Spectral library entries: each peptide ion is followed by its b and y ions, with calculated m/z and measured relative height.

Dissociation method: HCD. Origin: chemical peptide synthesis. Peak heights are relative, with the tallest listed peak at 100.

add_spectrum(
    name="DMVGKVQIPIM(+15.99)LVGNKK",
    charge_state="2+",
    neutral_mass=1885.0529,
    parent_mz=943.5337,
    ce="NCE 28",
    mzs=[147.113,247.075,275.208,346.143,403.165,446.272,531.260,545.341,630.328,758.387,770.966,820.500,871.471,1015.597,1128.681,1256.740,1355.808],
    intensities=[63,33,14,14,18,31,25,18,73,20,39,20,70,100,31,23,22],
    assignment=["y1","b2","y2","b3","b4","y4","b5","y5","b6","b7","y14++","y15++","b8","y9","y10","y11","y12"]
)

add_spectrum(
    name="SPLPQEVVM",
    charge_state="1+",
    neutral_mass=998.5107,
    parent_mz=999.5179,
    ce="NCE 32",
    mzs=[185.092,249.127,298.176,395.229,523.287,652.330,702.349,751.398,850.467],
    intensities=[30,18,36,18,19,69,100,71,11],
    assignment=["b2","y2","b3","b4","b5","b6","y6","b7","b8"]
)

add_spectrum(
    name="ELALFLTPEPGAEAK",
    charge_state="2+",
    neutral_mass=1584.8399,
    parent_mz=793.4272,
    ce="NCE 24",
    mzs=[147.113,218.150,243.134,314.171,347.193,399.703,418.230,427.255,450.227,475.251,506.769,572.304,574.324,580.303,636.845,672.364,687.408,701.346,788.455,798.399,885.508,899.447,1012.531,1014.551,1159.599,1239.662,1272.683,1343.721,1368.705,1439.742],
    intensities=[1,3,10,36,2,1,1,19,1,1,1,25,26,1,2,1,14,2,14,100,1,68,52,2,45,1,9,3,1,1],
    assignment=["y1","y2","b2","b3","y3","y8++","y4","b4","y9++","y5","y10++","y6","b5","y11++","y12++","y13++","b6","y7","b7","y8","b8","y9","y10","b9","y11","b12","y12","y13","b13","b14"]
)

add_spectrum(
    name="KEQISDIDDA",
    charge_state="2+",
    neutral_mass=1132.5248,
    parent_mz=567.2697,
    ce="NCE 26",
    mzs=[205.082,258.145,293.663,320.109,351.177,386.203,407.719,433.193,465.232,499.287,522.746,548.220,586.320,635.252,701.346,748.336,814.430,876.395,929.457,1044.484],
    intensities=[79,6,1,25,7,18,3,6,6,61,7,3,22,10,100,3,65,1,93,38],
    assignment=["y2","b2","b5++","y3","b6++","b3","b7++","y4","b8++","b4","b9++","y5","b5","y6","b6","y7","b7","y8","b8","b9"]
)

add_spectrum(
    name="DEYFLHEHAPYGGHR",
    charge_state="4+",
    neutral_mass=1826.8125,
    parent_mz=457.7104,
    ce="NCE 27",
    mzs=[156.593,175.119,185.103,213.614,245.077,253.130,295.146,298.816,312.178,341.830,343.672,369.199,379.191,387.516,408.140,413.852,425.211,426.221,447.720,474.234,512.241,528.588,536.230,571.602,571.749,580.771,589.284,620.275,637.313,686.337,710.847,757.374,894.433,1023.476],
    intensities=[2,9,3,3,46,1,2,1,3,2,100,7,18,15,5,1,31,47,6,53,8,97,7,4,7,27,25,2,30,39,11,4,2,1],
    assignment=["y2++","y1","y3++","y4++","b2","y7+++","y5++","y8+++","y2","y9+++","y6++","y3","y7++","y10+++","b3","b10+++","y11+++","y4","y8++","y12+++","y9++","y13+++","b8++","y14+++","b9++","y10++","y5","b10++","y11++","y6","y12++","y7","y8","y9"]
)

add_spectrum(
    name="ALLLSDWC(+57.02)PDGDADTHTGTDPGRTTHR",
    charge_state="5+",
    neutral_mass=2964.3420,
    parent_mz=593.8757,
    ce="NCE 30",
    mzs=[175.119,185.128,207.116,243.137,298.213,411.297,412.728,413.226,445.889,470.241,479.571,498.329,514.273,541.593,549.276,598.942,599.800,613.356,637.284,668.329,669.635,718.853,722.979,776.367,811.885,824.449,897.909,955.423,1003.949],
    intensities=[8,14,1,1,13,4,100,42,1,1,2,1,1,2,3,7,6,4,5,5,41,6,3,5,5,9,7,7,4],
    assignment=["y1","b2","y3++","y6+++","b3","b4","y7++","y3","y12+++","y8++","y13+++","b5","y4","y15+++","y10++","y17+++","y11++","b6","y18+++","y12++","y19+++","y13++","y20+++","y14++","y15++","y7","y17++","y18++","y19++"]
)

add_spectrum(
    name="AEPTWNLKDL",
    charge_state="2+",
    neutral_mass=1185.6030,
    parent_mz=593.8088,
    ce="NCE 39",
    mzs=[132.102,201.087,247.129,375.224,445.243,488.308,493.769,602.351,788.430,889.478,986.531],
    intensities=[28,92,41,100,1,32,15,31,24,20,12],
    assignment=["y1","b2","y2","y3","y7++","y4","y8++","y5","y6","y7","y8"]
)

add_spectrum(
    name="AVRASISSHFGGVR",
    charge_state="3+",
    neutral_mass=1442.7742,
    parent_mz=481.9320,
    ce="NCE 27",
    mzs=[171.113,175.119,268.153,327.214,331.209,336.682,343.203,380.198,388.230,423.714,455.249,480.257,485.283,523.773,528.783,535.299,557.294,559.291,585.804,598.367,635.339,637.342,672.358,685.399,759.390,772.431,846.422,909.490],
    intensities=[2,13,1,2,4,38,3,13,68,8,55,2,5,1,21,100,4,5,6,9,7,3,10,12,5,45,3,3],
    assignment=["b2","y1","y5++","b3","y3","y6++","b7++","y7++","y4","y8++","b9++","y9++","b5","y10++","b10++","y5","b11++","y11++","b12++","b6","b13++","y12++","y6","b7","y7","b8","y8","b9"]
)

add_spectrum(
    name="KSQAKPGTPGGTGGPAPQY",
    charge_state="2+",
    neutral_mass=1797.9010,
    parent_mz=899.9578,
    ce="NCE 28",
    mzs=[310.140,407.193,415.230,543.325,575.282,632.304,661.347,696.865,745.392,798.447,809.421,1001.469,1110.590,1224.633,1256.591,1392.723],
    intensities=[6,100,9,51,8,5,5,26,11,28,37,33,6,9,28,35],
    assignment=["y2","y3","b4","b5","y5","y6","b15++","b16++","b17++","b8","b18++","y11","b12","b14","y14","b16"]
)